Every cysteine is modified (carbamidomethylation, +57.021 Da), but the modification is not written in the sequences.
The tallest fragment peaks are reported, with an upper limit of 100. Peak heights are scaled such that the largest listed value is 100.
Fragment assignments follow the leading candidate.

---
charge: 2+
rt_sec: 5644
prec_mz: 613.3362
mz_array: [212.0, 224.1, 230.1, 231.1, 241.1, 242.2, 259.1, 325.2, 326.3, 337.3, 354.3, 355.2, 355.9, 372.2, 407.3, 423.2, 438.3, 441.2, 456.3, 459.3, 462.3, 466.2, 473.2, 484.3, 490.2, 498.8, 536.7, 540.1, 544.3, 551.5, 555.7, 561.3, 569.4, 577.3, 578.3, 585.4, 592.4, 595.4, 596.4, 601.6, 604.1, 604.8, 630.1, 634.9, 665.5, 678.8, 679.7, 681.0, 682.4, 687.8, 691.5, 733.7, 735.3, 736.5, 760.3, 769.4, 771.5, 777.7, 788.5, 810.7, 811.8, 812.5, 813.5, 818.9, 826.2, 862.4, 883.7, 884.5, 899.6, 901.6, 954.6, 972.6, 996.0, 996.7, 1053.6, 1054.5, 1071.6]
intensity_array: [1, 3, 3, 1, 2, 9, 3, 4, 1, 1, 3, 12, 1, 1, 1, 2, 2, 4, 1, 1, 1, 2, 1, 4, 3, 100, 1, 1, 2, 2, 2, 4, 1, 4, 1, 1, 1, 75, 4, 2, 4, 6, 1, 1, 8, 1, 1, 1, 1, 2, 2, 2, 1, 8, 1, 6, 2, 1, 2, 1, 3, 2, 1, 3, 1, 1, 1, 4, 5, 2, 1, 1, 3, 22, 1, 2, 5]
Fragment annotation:
- y3 +AVK[Label:13C(6)15N(2)], 325.2
- y4 +I, 438.3
- y6 +NL, 665.5
- y7 +A, 736.5
- y8 +Y, 899.6
- y9 +P, 996.7
- y9++, 498.8
- b2 +DN, 230.1
- b4 +PY, 490.2
- b5 +A, 561.3
- b8 +NLI, 901.6
- b10 +AV, 1071.6
- b5-NH3, 544.3
- b7-NH3, 771.5
- b8-NH3, 884.5
Peptide call: DNPYANLIAVK[Label:13C(6)15N(2)], 99%
Mods: a heavy SILAC label on K11
Molecular formula: C49[13C]6H88N12[15N]2O17
Monoisotopic mass: 1224.6594 Da
Bonds covered: 7 of 10
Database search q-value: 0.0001
Source protein: Lipoprotein (NWMN_0782, A0A0H3K6X5)
Residues: 226-236
Order taken from the database: D1-N2, N6-L7, A9-V10

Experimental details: The material is from Staphylococcus aureus subsp. aureus str. Newman. Digested with trypsin. Fragmentation: CID. Fragment masses are of low resolution, good to about 0.5 m/z.